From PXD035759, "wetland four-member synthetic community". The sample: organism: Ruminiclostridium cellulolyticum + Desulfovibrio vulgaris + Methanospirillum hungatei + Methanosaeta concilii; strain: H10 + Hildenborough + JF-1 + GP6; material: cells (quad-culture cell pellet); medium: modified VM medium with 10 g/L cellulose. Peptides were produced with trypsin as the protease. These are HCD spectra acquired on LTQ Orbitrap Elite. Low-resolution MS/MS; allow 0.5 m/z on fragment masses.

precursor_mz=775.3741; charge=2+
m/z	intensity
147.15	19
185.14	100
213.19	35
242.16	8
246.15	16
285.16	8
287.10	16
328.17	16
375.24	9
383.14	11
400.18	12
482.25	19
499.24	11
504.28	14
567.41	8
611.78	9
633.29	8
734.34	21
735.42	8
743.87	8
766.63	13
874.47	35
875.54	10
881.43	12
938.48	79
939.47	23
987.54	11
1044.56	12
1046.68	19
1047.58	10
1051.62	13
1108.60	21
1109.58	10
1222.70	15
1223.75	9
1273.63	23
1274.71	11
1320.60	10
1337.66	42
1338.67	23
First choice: VIDNGLGM(ox)TEEEVK
Chance of being right: 0.99
Elemental formula: C64H108N16O26S
Monoisotopic mass: 1548.7341 Da
Error: -0.3 ppm
Share of listed intensity explained: 73%
Source protein: Heat shock protein Hsp90 (Ccel_0492, B8I6I2)
Protein's organism: Ruminiclostridium cellulolyticum
Measured neutral mass: 1548.734 Da
Assignments:
147.15 → y1
185.14 → a2
213.19 → b2
246.15 → y2
328.17 → b3
375.24 → y3
482.25 → b5-NH3
499.24 → b5
504.28 → y4
611.78 → y11²⁺
633.29 → y5
734.34 → y6
735.42 → y6 iso1
766.63 → p-H2O²⁺
881.43 → y7
938.48 → y8
939.47 → y8 iso1
1051.62 → y9
1108.60 → y10
1109.58 → y10 iso1
1222.70 → y11
1223.75 → y11 iso1
1320.60 → y12-NH3
1337.66 → y12
1338.67 → y12 iso1